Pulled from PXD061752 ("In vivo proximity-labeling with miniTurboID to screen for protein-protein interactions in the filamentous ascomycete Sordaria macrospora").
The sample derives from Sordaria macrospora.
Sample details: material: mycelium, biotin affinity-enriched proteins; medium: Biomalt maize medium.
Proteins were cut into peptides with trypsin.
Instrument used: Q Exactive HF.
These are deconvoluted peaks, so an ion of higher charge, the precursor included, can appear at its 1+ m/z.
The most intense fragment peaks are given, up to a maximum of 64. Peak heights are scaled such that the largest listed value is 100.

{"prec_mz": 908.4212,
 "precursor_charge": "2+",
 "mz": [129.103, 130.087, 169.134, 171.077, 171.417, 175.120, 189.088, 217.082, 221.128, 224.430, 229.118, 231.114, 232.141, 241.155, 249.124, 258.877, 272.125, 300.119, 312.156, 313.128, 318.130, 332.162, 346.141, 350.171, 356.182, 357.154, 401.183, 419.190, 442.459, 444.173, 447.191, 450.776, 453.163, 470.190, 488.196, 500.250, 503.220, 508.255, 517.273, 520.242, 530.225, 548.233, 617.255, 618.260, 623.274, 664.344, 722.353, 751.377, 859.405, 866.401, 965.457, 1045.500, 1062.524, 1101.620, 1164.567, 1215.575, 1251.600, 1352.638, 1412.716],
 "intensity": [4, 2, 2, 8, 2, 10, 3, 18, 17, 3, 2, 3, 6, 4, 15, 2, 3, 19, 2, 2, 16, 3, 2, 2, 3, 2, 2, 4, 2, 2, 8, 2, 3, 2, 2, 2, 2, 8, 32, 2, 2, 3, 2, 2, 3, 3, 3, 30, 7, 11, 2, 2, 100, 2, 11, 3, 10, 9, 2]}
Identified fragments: 175.12: y1, 189.09: a2, 217.08: b2, 221.13: internal-TF-CO, 231.11: internal-TF-H2O, 249.12: internal-TF, 300.12: b3-H2O, 312.16: internal-PVD, 318.13: b3, 332.16: internal-SFP, 350.17: internal-TFT, 447.19: b4-H2O, 500.25: y5-NH3, 517.27: y5, 548.23: b5-H2O, 664.34: y6, 751.38: y7, 866.40: y8, 1045.50: y10-NH3, 1062.52: y10
Ranking:
1. TDTFTSTPVDSFPGSTR	high
PTMs: none; Theoretical neutral mass: 1814.8323 Da; Bonds covered: 8 of 16; Neutral mass: 1814.828 Da